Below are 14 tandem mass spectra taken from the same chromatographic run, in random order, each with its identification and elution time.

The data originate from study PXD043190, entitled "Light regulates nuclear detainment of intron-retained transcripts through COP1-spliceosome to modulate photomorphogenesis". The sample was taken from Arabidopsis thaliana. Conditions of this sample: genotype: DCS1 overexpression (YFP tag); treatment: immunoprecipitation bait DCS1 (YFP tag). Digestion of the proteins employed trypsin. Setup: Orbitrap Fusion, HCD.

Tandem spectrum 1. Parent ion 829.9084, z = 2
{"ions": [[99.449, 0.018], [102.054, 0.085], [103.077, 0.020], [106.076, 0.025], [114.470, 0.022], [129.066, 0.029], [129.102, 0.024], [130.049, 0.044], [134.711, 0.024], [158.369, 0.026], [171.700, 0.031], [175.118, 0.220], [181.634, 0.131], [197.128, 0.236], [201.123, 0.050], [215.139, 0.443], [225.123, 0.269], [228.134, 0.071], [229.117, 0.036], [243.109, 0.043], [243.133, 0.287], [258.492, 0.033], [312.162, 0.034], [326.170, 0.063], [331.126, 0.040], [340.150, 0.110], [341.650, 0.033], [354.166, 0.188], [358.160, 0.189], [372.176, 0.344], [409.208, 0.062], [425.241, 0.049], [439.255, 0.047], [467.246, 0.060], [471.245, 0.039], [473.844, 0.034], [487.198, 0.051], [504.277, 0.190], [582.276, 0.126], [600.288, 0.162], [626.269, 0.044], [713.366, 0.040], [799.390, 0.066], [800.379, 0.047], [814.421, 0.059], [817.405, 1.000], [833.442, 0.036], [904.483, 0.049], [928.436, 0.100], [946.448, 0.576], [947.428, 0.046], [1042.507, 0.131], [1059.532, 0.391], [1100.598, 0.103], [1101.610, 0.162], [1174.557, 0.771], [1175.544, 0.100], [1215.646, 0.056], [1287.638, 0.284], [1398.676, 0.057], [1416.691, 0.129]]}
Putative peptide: EIEIDIEPTDTIDR
Confidence in the match: confident, 99%
Peak labels:
102.054  a(1)
175.118  y(1)
201.123  internal ID-CO
215.139  a(2)
225.123  b(2)-H2O
229.117  internal ID
243.133  b(2)
340.150  internal EID-H2O
354.166  b(3)-H2O
358.160  internal EID
372.176  b(3)
409.208  y(7)++
467.246  b(4)-H2O
471.245  internal IEID
504.277  y(4)
582.276  b(5)-H2O
600.288  b(5)
713.366  b(6)
799.390  y(7)-H2O
800.379  y(7)-NH3
817.405  y(7)
928.436  y(8)-H2O
946.448  y(8)
1042.507  y(9)-NH3
1059.532  y(9)
1174.557  y(10)
1287.638  y(11)
1398.676  y(12)-H2O
1416.691  y(12)
RT (min): 88.7

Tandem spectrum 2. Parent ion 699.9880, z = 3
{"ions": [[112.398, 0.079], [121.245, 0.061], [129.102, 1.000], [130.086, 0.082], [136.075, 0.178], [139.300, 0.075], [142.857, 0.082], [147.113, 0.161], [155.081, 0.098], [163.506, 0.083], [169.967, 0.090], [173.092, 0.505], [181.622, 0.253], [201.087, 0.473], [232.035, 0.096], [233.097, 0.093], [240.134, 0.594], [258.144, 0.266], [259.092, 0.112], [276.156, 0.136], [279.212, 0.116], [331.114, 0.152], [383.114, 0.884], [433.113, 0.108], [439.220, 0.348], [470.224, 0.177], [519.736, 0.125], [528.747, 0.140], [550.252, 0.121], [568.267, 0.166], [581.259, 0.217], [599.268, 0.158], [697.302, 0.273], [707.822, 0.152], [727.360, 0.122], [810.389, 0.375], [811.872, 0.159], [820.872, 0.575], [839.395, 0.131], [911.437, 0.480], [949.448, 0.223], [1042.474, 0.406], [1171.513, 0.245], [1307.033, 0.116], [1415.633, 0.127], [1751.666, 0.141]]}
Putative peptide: AEEKPEDKEMTLEEYEK
Confidence in the match: confident, 99%
Peak labels:
129.102  y(1)-H2O
130.086  y(1)-NH3
136.075  Y immonium
147.113  y(1)
173.092  a(2)
201.087  b(2)
233.097  internal MT
258.144  y(2)-H2O
259.092  internal EE
276.156  y(2)
439.220  y(3)
470.224  internal KPED
519.736  b(9)-H2O++
528.747  b(9)++
550.252  y(4)-H2O
568.267  y(4)
599.268  internal PEDKE
697.302  y(5)
707.822  y(11)++
810.389  y(6)
811.872  y(13)-H2O++
820.872  y(13)++
911.437  y(7)
949.448  y(15)++
1042.474  y(8)
1171.513  y(9)
RT (min): 42.8

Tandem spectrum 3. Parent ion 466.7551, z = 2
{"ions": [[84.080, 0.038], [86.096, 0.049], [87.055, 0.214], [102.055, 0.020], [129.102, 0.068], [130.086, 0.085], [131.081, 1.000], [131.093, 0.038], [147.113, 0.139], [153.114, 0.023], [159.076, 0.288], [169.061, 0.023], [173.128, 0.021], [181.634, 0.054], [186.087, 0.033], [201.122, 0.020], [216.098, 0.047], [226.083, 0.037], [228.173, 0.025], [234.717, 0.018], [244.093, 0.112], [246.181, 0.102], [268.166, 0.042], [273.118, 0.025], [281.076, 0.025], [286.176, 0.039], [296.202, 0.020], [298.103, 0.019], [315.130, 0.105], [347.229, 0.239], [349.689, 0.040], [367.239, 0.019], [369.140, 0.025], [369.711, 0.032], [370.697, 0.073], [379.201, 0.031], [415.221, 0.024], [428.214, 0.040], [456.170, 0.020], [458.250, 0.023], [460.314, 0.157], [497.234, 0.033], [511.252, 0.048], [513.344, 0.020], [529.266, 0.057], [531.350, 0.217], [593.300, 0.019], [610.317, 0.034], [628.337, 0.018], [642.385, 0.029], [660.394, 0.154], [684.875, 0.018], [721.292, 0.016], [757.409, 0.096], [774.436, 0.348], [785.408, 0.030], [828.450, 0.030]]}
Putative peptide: SANEALTVK
Confidence in the match: confident, 99%
Peak labels:
84.080  K-NH3 immonium
86.096  L/I immonium
87.055  N immonium
102.055  E immonium
129.102  y(1)-H2O
130.086  y(1)-NH3
131.081  a(2)
147.113  y(1)
159.076  b(2)
173.128  internal TV-CO
186.087  internal AN
201.122  internal TV
216.098  internal NE-CO
226.083  internal NE-H2O
228.173  y(2)-H2O
244.093  internal NE
246.181  y(2)
268.166  internal ALT-H2O
273.118  b(3)
286.176  internal ALT
315.130  internal ANE
347.229  y(3)
415.221  internal EALT
428.214  internal NEAL
456.170  b(5)-NH3
460.314  y(4)
513.344  y(5)-H2O
531.350  y(5)
642.385  y(6)-H2O
660.394  y(6)
757.409  y(7)-NH3
774.436  y(7)
828.450  y(8)-NH3
RT (min): 23.0

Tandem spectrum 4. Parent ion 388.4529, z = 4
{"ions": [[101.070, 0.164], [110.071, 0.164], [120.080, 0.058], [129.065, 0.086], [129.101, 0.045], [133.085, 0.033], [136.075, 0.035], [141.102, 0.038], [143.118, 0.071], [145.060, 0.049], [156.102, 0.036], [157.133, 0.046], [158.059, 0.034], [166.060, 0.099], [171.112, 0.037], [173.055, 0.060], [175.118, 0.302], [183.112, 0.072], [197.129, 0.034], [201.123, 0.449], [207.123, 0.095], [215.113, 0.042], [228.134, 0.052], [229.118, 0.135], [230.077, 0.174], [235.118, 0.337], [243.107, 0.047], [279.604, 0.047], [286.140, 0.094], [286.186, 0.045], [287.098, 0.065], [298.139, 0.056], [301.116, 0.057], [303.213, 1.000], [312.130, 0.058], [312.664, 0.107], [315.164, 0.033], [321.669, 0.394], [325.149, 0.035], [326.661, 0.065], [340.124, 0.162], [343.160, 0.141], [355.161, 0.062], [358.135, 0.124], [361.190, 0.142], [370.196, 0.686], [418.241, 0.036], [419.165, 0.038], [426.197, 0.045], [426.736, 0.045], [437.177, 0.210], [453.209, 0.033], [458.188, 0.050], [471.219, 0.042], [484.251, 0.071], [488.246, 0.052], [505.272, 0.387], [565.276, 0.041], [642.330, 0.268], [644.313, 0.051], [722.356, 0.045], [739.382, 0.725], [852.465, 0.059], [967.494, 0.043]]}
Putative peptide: GALDGGLDIPHSDKR
Confidence in the match: confident, 99%
Peak labels:
101.070  a(2)
110.071  H immonium
129.065  b(2)
143.118  internal GL-CO
145.060  internal DG-CO
171.112  internal GL
173.055  internal DG
175.118  y(1)
201.123  internal LD-CO
207.123  internal PH-CO
228.134  internal GGL
229.118  internal LD
230.077  internal DGG
235.118  internal PH
286.140  internal LDG
286.186  y(2)-NH3
303.213  y(2)
312.664  y(5)-H2O++
321.669  y(5)++
340.124  internal HSD
343.160  internal LDGG
361.190  y(6)-H2O++
370.196  y(6)++
418.241  y(3)
426.736  y(7)++
437.177  internal PHSD
453.209  b(6)-H2O
471.219  b(6)
484.251  y(8)++
488.246  y(4)-NH3
505.272  y(4)
642.330  y(5)
722.356  y(6)-NH3
739.382  y(6)
852.465  y(7)
967.494  y(8)
RT (min): 47.4

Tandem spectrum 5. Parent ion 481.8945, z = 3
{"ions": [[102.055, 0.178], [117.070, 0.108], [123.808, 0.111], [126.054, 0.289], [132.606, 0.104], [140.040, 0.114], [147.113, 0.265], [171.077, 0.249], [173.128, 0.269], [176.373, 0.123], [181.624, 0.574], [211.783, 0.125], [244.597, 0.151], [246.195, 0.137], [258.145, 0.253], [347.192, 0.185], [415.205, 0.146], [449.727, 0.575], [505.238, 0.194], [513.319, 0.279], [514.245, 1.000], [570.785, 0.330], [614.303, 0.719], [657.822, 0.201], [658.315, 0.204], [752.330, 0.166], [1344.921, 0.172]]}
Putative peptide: ESSLEEREHAEK
Confidence in the match: confident, 99%
Peak labels:
102.055  a(1)
147.113  y(1)
258.145  y(2)-H2O
347.192  y(3)
449.727  y(7)++
505.238  y(8)-H2O++
514.245  y(8)++
570.785  y(9)++
614.303  y(10)++
657.822  y(11)++
RT (min): 14.6

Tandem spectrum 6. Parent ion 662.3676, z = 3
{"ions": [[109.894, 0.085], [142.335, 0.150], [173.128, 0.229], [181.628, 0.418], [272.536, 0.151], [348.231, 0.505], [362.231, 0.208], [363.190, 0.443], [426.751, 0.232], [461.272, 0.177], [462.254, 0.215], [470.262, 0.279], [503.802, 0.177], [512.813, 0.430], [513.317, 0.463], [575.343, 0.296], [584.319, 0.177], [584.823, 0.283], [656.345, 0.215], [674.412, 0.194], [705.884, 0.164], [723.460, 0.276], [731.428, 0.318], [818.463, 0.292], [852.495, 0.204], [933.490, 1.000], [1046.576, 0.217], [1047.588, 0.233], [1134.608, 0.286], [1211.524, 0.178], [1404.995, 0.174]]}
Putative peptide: LRKDPLESIDSGVLVSEK
Confidence in the match: confident, 99%
Peak labels:
362.231  b(6)++
363.190  y(3)
426.751  b(7)++
462.254  y(4)
470.262  b(8)++
513.317  b(4)
575.343  y(5)
584.319  b(10)++
656.345  b(12)++
674.412  y(6)
705.884  b(13)++
723.460  b(6)
731.428  y(7)
818.463  y(8)
852.495  b(7)
933.490  y(9)
1046.576  y(10)
1047.588  y(10) isotope
RT (min): 74.8

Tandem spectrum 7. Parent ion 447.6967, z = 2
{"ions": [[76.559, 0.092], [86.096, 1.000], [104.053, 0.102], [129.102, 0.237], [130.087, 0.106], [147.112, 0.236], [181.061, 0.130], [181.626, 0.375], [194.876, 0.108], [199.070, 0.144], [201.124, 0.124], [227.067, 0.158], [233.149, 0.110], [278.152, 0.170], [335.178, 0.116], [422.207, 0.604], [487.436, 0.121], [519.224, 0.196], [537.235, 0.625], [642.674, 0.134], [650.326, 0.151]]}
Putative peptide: EDIDSGMK
Confidence in the match: confident, 99%
Peak labels:
86.096  L/I immonium
104.053  M immonium
129.102  y(1)-H2O
130.087  y(1)-NH3
147.112  y(1)
227.067  b(2)-H2O
278.152  y(2)
335.178  y(3)
422.207  y(4)
519.224  y(5)-H2O
537.235  y(5)
650.326  y(6)
RT (min): 20.6

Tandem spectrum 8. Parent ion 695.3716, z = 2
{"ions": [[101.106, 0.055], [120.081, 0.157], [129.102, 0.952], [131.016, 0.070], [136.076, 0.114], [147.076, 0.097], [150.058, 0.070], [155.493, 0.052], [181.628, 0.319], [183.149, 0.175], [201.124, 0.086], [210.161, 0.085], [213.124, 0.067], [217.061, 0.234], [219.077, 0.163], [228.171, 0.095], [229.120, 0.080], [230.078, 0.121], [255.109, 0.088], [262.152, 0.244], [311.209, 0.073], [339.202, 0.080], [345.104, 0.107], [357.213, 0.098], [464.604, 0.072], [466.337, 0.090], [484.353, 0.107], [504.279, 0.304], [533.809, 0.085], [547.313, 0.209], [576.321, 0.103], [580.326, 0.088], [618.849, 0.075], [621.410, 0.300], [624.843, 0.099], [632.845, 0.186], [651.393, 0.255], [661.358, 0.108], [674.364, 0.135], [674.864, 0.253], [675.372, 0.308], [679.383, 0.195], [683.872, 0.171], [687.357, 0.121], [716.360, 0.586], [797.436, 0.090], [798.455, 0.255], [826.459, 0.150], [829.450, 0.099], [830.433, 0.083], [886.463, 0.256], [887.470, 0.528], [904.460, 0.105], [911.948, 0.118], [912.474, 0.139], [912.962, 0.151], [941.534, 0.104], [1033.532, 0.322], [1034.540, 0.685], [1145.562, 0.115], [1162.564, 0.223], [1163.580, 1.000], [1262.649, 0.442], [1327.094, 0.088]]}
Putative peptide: KVEFGLPDLESR
Confidence in the match: confident, 99%
Peak labels:
101.106  a(1)
120.081  F immonium
210.161  b(2)-H2O
228.171  b(2)
262.152  y(2)
339.202  b(3)-H2O
357.213  b(3)
504.279  b(4)
716.360  y(6)
829.450  y(7)
886.463  b(8)
1033.532  y(9)
1145.562  y(10)-NH3
1162.564  y(10)
RT (min): 80.0

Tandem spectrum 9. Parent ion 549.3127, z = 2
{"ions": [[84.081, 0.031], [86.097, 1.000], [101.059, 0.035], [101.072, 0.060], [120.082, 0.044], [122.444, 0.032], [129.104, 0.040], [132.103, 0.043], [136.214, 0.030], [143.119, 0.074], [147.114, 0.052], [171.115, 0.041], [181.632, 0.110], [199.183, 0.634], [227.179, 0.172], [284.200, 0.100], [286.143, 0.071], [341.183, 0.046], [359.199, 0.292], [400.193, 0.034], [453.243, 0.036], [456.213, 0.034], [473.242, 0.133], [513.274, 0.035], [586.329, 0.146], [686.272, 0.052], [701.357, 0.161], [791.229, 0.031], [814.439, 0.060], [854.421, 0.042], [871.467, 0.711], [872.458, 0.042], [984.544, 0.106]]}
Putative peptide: IIGIDINPDK
Confidence in the match: confident, 99%
Peak labels:
84.081  K-NH3 immonium
86.097  L/I immonium
129.104  y(1)-H2O
143.119  internal IG-CO
147.114  y(1)
171.115  internal IG
199.183  a(2)
227.179  b(2)
284.200  b(3)
286.143  internal GID
341.183  y(3)-H2O
359.199  y(3)
456.213  y(4)-NH3
473.242  y(4)
586.329  y(5)
701.357  y(6)
814.439  y(7)
871.467  y(8)
984.544  y(9)
RT (min): 72.5

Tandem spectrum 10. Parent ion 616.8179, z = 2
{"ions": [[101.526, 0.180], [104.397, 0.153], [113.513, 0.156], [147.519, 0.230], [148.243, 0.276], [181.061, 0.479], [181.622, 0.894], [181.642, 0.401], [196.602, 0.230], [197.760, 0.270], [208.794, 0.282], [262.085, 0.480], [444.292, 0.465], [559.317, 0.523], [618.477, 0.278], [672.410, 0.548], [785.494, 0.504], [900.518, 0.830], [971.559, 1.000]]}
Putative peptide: NM[Oxidation]ADLLDAVVR
Confidence in the match: confident, 99%
Peak labels:
262.085  b(2)
444.292  y(4)
559.317  y(5)
672.410  y(6)
785.494  y(7)
900.518  y(8)
971.559  y(9)
RT (min): 84.4

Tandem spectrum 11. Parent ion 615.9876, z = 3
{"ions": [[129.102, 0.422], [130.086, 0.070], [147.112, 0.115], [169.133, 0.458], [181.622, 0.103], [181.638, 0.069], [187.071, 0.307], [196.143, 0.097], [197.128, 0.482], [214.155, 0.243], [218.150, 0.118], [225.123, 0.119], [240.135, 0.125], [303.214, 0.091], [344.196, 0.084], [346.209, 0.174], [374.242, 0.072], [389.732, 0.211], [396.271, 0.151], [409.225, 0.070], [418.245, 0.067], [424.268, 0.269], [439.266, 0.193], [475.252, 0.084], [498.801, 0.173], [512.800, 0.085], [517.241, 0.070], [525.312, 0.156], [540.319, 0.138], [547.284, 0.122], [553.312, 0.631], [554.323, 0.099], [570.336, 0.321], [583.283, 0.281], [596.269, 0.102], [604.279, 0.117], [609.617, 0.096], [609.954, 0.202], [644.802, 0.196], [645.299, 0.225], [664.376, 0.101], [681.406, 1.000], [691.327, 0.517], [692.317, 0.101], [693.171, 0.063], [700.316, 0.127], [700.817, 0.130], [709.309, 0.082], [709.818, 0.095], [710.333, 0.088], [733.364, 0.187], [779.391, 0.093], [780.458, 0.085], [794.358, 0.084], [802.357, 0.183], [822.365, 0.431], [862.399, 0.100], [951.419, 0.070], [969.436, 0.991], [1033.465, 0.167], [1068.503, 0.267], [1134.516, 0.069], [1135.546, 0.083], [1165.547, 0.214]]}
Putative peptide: RAPVEKPVFMSEEGAAK
Confidence in the match: confident, 99%
Peak labels:
129.102  y(1)-H2O
130.086  y(1)-NH3
147.112  y(1)
169.133  internal PV-CO
187.071  internal EG
197.128  internal PV
218.150  y(2)
344.196  internal PVF
346.209  y(4)
389.732  b(7)++
396.271  a(4)
424.268  b(4)
439.266  b(8)++
475.252  y(5)
512.800  b(9)++
525.312  a(5)
553.312  b(5)
583.283  y(11)++
664.376  b(6)-NH3
681.406  b(6)
691.327  y(7)
779.391  b(14)++
822.365  y(8)
951.419  y(9)-H2O
969.436  y(9)
1068.503  y(10)
1165.547  y(11)
RT (min): 41.4

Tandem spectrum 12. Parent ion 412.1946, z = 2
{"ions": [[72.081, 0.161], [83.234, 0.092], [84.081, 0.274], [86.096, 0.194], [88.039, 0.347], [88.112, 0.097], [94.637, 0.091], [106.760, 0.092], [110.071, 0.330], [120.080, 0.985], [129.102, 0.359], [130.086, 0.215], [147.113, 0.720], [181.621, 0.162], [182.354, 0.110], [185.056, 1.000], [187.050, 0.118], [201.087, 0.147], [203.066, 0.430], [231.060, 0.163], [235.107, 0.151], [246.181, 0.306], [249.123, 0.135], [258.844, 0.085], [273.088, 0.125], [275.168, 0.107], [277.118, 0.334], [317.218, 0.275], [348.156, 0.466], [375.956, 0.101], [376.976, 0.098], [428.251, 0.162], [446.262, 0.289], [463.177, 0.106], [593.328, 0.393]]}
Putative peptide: DDFEAVK
Confidence in the match: confident, 98%
Peak labels:
72.081  V immonium
84.081  K-NH3 immonium
88.039  a(1)
120.080  F immonium
129.102  y(1)-H2O
130.086  y(1)-NH3
147.113  y(1)
201.087  internal EA
203.066  a(2)
231.060  b(2)
246.181  y(2)
249.123  internal FE-CO
277.118  internal FE
317.218  y(3)
348.156  internal FEA
428.251  y(4)-H2O
446.262  y(4)
593.328  y(5)
RT (min): 29.2

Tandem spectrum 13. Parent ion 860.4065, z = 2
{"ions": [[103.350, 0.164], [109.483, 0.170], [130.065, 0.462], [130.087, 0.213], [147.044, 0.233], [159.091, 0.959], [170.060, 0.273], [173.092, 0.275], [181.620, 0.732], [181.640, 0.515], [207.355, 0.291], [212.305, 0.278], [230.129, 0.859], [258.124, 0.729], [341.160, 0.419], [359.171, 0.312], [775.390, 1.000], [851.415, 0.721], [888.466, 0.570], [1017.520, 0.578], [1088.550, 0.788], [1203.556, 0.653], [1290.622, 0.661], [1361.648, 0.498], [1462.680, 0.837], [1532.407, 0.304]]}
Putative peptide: WATASDAEIEQELEK
Confidence in the match: confident, 99%
Peak labels:
130.087  y(1)-NH3
159.091  W immonium
173.092  internal AT
230.129  a(2)
258.124  b(2)
341.160  b(3)-H2O
359.171  b(3)
775.390  y(6)
851.415  parent-H2O++
888.466  y(7)
1017.520  y(8)
1088.550  y(9)
1203.556  y(10)
1290.622  y(11)
1361.648  y(12)
1462.680  y(13)
RT (min): 81.3

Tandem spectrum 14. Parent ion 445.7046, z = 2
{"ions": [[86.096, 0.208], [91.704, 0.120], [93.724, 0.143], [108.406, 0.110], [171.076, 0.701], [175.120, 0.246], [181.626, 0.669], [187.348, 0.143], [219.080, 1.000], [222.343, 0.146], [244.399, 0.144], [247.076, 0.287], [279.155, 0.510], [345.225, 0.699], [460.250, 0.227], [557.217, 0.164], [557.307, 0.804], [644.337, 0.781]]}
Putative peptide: DMSPDGLR
Confidence in the match: confident, 99%
Peak labels:
86.096  L/I immonium
175.120  y(1)
219.080  a(2)
247.076  b(2)
279.155  y(5)++
345.225  y(3)
460.250  y(4)
557.307  y(5)
644.337  y(6)
RT (min): 33.8